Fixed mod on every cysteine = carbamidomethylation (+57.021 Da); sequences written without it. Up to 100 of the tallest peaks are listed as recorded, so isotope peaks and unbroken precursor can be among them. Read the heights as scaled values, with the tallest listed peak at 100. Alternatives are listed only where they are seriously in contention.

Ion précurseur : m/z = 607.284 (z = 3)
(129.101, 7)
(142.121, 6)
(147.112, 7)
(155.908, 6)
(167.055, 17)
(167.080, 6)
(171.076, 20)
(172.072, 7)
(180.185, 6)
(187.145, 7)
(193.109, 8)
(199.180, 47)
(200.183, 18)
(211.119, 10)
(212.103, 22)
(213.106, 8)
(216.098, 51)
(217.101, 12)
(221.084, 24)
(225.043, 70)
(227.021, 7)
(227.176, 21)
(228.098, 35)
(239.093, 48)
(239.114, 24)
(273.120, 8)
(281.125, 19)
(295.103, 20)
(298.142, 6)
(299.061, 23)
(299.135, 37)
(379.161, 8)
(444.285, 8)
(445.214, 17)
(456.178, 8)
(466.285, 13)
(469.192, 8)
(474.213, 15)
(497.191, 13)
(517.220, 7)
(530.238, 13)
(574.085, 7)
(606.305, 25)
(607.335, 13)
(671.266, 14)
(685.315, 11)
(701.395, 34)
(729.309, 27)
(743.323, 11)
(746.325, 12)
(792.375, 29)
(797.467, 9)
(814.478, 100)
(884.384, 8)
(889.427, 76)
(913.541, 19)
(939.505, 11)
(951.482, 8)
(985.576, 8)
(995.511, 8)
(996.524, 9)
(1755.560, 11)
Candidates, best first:
- TNYYEIFPSSDENLK: high, 90%
Mods: none
Chemical formula: C82H118N18O29
Cleavages seen: 6 of 14
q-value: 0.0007
Protein: Zinc protease (SAMN05444388_1068, A0A1M5PRW3)
Residues: 132-146
Measured neutral mass: 1818.830 Da
Labelled peaks: 147.112 -> y1, 792.375 -> y7, 889.427 -> y8, 445.214 -> y8^2, 216.098 -> b2, 379.161 -> b3, 671.266 -> b5, 129.101 -> y1-H2O, 217.101 -> b2 isotope

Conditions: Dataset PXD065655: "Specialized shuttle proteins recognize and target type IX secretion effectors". The sample derives from Flavobacterium johnsoniae. Sample conditions: strain: CJ1827 (streptomycin-resistant derivative of ATCC 17061); material: cell lysate; medium: Casitone Yeast Extract (CYE); extract: anti-GFP co-immunoprecipitation after DSSO cross-linking. Proteolysis: trypsin. These spectra were measured on Q Exactive Plus. Fragments with a clear isotope pattern were recalculated as singly charged ions.